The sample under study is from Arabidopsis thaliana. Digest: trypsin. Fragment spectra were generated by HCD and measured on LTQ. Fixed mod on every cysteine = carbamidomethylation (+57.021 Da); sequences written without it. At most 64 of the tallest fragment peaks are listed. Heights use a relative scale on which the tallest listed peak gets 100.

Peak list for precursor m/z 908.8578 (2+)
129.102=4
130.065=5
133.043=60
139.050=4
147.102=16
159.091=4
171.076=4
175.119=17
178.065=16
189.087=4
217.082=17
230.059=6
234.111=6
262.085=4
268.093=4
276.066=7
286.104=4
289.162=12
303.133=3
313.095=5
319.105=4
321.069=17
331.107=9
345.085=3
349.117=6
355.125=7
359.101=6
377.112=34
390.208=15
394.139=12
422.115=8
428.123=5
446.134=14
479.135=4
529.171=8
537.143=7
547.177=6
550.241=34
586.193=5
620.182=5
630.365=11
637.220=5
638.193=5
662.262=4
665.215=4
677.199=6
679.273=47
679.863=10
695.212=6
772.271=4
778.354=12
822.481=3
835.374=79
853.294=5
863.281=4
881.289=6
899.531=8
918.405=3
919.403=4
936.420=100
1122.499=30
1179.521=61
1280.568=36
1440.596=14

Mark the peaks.
mz,ion
133.043,imm(C(cam))
159.091,imm(W)
175.119,y1
189.087,a2
217.082,b2
262.085,int CT
276.066,int DC
289.162,y2
319.105,int CTG
321.069,int CC
349.117,a3
359.101,b3-H2O
377.112,b3
390.208,y3
422.115,int CCT
479.135,int CCTG
537.143,b4
550.241,y4
620.182,b5-H2O
638.193,b5
662.262,y5-NH3
677.199,b6-H2O
695.212,b6
778.354,y6
835.374,y7
853.294,a7
863.281,b7-H2O
881.289,b7
918.405,y8-H2O
936.420,y8
1122.499,y9
1179.521,y10
1280.568,y11
1440.596,y12

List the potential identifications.
TDCCTGWTGVECTNR, probability 0.99

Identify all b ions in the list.
b2, b3, b4, b5, b6 and b7.

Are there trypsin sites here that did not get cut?
Zero missed sites.

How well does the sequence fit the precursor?
Since the calculated m/z is 908.8560, the error works out to +2.0 ppm.

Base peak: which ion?
Assignment for m/z 936.420: y8, i.e. the last 8 residues (TGVECTNR), charge 1+.